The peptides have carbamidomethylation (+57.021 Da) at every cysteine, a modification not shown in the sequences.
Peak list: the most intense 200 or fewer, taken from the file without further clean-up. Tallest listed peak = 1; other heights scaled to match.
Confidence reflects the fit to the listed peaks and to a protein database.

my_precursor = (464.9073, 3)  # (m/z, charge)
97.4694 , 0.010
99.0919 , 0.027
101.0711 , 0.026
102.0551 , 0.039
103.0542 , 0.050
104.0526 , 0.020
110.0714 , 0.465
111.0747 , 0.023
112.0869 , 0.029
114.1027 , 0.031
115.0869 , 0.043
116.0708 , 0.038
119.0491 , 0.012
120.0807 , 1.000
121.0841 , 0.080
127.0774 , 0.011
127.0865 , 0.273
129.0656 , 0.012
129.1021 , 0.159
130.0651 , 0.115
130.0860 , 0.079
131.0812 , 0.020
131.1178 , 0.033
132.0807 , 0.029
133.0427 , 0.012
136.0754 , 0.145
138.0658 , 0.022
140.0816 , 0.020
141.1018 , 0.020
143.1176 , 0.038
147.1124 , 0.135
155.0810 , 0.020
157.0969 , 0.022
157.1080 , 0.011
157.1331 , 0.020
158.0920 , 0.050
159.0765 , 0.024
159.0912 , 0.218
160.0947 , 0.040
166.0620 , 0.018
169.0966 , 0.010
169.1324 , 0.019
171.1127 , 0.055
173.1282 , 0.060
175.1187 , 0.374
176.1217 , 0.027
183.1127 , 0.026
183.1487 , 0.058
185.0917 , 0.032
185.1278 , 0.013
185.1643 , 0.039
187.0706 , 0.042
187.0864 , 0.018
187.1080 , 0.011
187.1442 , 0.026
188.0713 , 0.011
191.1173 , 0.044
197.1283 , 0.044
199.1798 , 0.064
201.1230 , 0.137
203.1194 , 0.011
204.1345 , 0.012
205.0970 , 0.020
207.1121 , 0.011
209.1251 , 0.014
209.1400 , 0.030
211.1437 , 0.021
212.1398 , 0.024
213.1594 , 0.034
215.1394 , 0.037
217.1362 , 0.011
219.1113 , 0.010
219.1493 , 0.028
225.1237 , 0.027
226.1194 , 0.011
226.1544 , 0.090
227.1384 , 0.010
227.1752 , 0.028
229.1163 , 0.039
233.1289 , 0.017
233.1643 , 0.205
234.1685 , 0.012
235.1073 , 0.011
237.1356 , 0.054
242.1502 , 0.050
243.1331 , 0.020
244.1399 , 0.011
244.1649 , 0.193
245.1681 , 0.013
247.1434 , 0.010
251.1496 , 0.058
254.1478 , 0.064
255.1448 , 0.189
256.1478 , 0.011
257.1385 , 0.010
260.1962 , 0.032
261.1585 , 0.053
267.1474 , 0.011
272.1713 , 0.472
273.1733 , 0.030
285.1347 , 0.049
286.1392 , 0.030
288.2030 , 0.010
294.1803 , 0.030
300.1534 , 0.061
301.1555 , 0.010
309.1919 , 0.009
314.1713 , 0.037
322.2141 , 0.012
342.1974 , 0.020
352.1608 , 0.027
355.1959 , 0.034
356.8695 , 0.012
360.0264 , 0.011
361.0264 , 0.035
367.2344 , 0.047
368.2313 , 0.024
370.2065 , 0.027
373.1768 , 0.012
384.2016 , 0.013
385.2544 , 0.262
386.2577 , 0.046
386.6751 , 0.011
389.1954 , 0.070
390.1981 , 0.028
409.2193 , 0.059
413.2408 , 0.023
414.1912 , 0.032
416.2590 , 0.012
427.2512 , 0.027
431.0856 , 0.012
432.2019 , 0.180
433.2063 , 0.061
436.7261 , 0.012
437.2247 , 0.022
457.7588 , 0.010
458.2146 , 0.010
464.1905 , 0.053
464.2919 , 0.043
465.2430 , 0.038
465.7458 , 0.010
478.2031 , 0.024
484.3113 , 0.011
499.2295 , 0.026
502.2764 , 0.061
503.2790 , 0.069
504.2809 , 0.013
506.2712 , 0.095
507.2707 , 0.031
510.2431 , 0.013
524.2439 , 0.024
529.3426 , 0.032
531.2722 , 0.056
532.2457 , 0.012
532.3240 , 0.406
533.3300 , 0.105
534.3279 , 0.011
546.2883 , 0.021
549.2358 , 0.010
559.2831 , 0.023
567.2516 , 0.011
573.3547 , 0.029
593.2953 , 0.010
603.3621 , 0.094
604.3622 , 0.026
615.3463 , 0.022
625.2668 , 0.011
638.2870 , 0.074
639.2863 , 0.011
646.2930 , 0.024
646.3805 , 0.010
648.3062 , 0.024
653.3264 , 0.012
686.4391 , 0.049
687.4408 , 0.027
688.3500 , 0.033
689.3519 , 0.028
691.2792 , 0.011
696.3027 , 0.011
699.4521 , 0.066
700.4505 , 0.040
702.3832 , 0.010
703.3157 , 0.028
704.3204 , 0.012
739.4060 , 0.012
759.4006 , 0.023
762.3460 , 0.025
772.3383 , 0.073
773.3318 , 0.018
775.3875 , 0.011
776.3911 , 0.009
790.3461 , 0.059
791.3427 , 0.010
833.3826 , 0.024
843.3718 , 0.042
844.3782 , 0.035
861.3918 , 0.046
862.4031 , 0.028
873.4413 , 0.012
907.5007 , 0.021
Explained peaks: 175.1187 (y1), 272.1713 (y2), 385.2544 (y3), 532.3240 (y4), 603.3621 (y5), 432.2019 (b3), 531.2722 (b4), 646.2930 (b5), 703.3157 (b6), 352.1608 (b6(2+)), 790.3461 (b7), 861.3918 (b8), 157.1080 (y1-H2O), 158.0920 (y1-NH3), 255.1448 (y2-NH3), 368.2313 (y3-NH3), 414.1912 (b3-H2O), 257.1385 (b4-H2O(2+)), 772.3383 (b7-H2O), 773.3318 (b7-NH3), 386.6751 (b7-H2O(2+)), 843.3718 (b8-H2O), 267.1474 (a2), 503.2790 (a4), 131.0812 (int SA-CO), 159.0765 (int SA), 183.1487 (int LP-CO), 191.1173 (int AF-CO), 209.1400 (int HV-CO), 211.1437 (int LP), 219.1113 (int AF), 233.1643 (int FL-CO), 237.1356 (int HV), 261.1585 (int FL), 285.1347 (int FH), 384.2016 (int FHV), 499.2295 (int FHVN(deam)), 110.0714 (immonium H), 112.0869 (immonium R-NH3), 120.0807 (immonium F), 111.0747 (immonium H isotope), 121.0841 (immonium F isotope), 176.1217 (y1 isotope), 234.1685 (int FL-CO isotope), 256.1478 (y2-NH3 isotope), 273.1733 (y2 isotope), 386.2577 (y3 isotope), 433.2063 (b3 isotope), 504.2809 (a4 isotope), 533.3300 (y4 isotope), 604.3622 (y5 isotope), 704.3204 (b6 isotope), 791.3427 (b7 isotope), 844.3782 (b8-H2O isotope)
ID: FFHVN(deam)GSAFLPR
Confidence: 98%
Modifications: deamidation on N5 | Formula: C67H93N17O16 | Precursor error: +1.0 ppm | Explained intensity: 50% | Bonds covered: 9 of 11 | From protein: BTB/POZ domain-containing protein 17 (Btbd17, Q9DB72) | Order taken from the database: F1-H3

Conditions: Species: Mus musculus. Sample details: genotype: wild type. Protease for the digest: trypsin. Instrument: Q Exactive Plus (fragmentation by HCD).